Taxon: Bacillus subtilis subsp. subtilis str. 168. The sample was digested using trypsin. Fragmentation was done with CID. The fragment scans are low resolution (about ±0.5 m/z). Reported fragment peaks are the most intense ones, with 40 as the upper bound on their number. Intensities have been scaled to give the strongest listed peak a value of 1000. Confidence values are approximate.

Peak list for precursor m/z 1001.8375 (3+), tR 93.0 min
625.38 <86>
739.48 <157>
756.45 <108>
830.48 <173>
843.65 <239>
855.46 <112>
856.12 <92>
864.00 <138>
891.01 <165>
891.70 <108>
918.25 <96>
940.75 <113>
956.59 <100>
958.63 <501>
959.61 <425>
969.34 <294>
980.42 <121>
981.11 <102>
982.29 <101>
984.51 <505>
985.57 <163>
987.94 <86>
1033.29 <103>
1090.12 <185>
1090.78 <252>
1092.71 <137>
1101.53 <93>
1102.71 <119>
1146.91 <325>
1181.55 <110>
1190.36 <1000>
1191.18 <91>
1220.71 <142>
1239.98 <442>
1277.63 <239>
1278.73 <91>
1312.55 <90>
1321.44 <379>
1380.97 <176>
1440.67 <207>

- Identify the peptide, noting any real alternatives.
  FSQYVSINQGVARIYGGADNGTYVQAPK
How sure: 99%
Runners-up: none in contention

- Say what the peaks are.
  - b5, 625.38
- b15^2, 864.00
- y17^2, 891.01
- y18^2, 940.75
- b18^2, 956.59
- y19^2, 969.34
- y20^2, 1033.29
- y21^2, 1090.12
- y10, 1092.71
- y22^2, 1146.91
- y23^2, 1190.36
- y12, 1220.71
- y24^2, 1239.98
- y13, 1277.63
- y13 iso1, 1278.73
- y25^2, 1321.44
- b26^2, 1380.97
- y14, 1440.67

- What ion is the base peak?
  Peak m/z 1190.36 -> y23^2: the last 23 residues (SINQGVARIYGGADNGTYVQAPK), charge 2+.